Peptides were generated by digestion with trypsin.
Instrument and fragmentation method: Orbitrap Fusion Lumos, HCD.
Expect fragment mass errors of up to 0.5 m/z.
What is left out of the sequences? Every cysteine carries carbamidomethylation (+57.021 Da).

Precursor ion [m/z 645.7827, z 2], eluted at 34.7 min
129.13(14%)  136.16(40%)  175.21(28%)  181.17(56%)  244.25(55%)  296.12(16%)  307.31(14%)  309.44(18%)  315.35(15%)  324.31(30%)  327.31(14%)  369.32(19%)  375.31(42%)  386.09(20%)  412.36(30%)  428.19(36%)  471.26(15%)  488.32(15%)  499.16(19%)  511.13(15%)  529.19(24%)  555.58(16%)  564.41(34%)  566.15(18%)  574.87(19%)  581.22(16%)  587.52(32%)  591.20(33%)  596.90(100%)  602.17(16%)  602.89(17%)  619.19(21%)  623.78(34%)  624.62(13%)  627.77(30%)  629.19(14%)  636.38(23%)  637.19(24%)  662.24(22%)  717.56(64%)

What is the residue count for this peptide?
The peptide has 11 residues.

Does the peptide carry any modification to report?
The answer is no.

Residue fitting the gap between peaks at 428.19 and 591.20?
The gap comes to 163.01. The residue that fits is tyrosine (Y), residue mass 163.06.

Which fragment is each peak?
y4+	428.19
y5+	591.20
y6+	662.24
y10++	564.41
b5+	629.19
y1-H2O+	129.13
a2+ or y5++	296.12

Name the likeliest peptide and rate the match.
YCSAFAYGHSK (0.99)